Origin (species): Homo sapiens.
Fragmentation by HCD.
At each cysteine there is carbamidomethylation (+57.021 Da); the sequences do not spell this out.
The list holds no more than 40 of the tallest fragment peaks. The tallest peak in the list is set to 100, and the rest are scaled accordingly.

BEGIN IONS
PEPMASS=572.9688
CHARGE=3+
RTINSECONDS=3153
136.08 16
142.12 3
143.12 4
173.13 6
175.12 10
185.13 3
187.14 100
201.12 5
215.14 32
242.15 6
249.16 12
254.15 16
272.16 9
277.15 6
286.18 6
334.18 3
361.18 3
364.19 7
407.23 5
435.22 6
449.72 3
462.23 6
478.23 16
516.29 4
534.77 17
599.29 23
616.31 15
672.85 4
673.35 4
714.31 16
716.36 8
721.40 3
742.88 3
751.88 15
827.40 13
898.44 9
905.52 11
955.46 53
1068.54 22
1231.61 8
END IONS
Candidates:
* TLASLYLGALDHTADR (0.99)
Mods: none
Formula: C75H121N21O25
Calculated monoisotopic mass: 1715.8842 Da
Error: +0.2 ppm
Intensity explained: 94%
Bonds covered: 13 of 15
Source protein: Angiotensinogen (AGT, P01019)
Location: 133-148
Residues whose order the peaks leave open: T1-L2, A14-D15
Interpreted peaks:
y1 175.12
y3 361.18
y4 462.23
y5 599.29
y6 714.31
y7 827.40
y8 898.44
y8^2+ 449.72
y9 955.46
y9^2+ 478.23
y10 1068.54
y10^2+ 534.77
y11 1231.61
y11^2+ 616.31
y12^2+ 672.85
y13^2+ 716.36
y14^2+ 751.88
b2 215.14
b3 286.18
y14-H2O^2+ 742.88
a2 187.14
internal-SL-CO 173.13
internal-LA 185.13
internal-SL 201.12
internal-LGA 242.15
internal-LY-CO 249.16
internal-LAS-H2O 254.15
internal-LAS 272.16
internal-LY 277.15
internal-YLG 334.18
internal-SLY 364.19
internal-ASLY 435.22
immonium Y 136.08
y12^2+ 13C 673.35